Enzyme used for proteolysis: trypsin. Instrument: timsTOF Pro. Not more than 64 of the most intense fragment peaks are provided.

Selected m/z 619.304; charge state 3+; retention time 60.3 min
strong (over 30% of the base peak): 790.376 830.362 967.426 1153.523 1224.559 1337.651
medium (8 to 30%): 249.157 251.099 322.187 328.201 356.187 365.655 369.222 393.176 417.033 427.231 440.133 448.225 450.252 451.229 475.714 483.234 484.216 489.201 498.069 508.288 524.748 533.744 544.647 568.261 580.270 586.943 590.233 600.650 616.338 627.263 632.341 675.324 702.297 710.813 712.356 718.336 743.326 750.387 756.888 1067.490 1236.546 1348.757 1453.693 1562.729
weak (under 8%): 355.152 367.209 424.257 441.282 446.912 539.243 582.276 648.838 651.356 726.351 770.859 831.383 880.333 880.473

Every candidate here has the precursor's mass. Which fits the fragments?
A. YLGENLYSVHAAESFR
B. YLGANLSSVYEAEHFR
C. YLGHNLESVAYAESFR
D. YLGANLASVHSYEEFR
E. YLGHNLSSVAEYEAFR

The answer is D. The b and y ion matches total 2 for A, 6 for B, 2 for C, 14 for D and 2 for E.

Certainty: confident
Ions assigned: 249.157 a2 | 322.187 y2 | 451.229 y3 | 484.216 y7++ | 524.748 y8-H2O++ | 533.744 y8++ | 568.261 y9-H2O++ | 580.270 y4 | 632.341 b6 | 726.351 y12++ | 743.326 y5 | 790.376 y14++ | 830.362 y6 | 967.426 y7 | 1153.523 y9 | 1224.559 y10 | 1337.651 y11 | 1562.729 y14-NH3